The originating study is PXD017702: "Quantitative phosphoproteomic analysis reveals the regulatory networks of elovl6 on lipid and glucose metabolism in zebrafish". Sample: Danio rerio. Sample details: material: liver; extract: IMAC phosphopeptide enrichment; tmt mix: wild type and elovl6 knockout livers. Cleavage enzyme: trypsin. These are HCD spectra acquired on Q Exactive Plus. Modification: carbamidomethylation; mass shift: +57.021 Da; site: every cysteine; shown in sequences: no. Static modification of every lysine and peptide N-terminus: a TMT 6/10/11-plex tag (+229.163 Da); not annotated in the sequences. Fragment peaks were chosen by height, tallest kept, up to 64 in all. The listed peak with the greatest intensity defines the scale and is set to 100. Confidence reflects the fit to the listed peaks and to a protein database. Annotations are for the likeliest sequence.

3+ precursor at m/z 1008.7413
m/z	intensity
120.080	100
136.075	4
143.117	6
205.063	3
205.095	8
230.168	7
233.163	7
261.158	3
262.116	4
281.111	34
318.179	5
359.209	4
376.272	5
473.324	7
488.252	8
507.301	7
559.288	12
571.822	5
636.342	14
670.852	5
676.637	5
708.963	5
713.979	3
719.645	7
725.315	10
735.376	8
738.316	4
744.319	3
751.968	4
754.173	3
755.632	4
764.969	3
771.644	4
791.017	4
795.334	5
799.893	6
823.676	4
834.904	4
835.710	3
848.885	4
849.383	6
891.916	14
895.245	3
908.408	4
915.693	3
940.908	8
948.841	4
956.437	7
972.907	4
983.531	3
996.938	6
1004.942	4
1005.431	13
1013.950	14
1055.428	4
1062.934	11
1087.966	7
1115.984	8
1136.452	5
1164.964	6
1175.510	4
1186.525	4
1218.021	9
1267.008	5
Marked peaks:
ion	m/z
y2	281.111
b1	359.209
b2	488.252
b3	559.288
b5^2	507.301
b6^2	571.822
b7^2	636.342
b10^2	848.885
b8-H3PO4^2	670.852
b9-H3PO4^2	735.376
b10-H3PO4^2	799.893
b12-H3PO4^2	940.908
b13-H3PO4^2	1005.431
b14-H3PO4^2	1062.934
b15-H3PO4^2	1136.452
b16-H3PO4^2	1164.964
b18-H3PO4^2	1267.008
int M[Oxidation]G	205.063
int GF	205.095
int LF-CO	233.163
int LF	261.158
int GFG	262.116
int FGL	318.179
imm. F	120.080
cleaved tag	230.168
b10^2 M+1	849.383
Best candidate: EEAPKEES[Phospho]EES[Phospho]DEDM[Oxidation]GFGLFD
Match confidence: 99%
Modified residues: phosphorylation on S8, phosphorylation on S11 and oxidation on M15
Elemental formula: C116[13C]8H186N24[15N]2O55P2S
Calculated monoisotopic mass: 3023.1962 Da
Precursor mass error: +1.9 ppm
Bonds covered: 8 of 20
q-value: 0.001
Protein match: 60S acidic ribosomal protein P0 (rplp0, Q6P5K3)
Protein positions: 296-316
Taxon: Danio rerio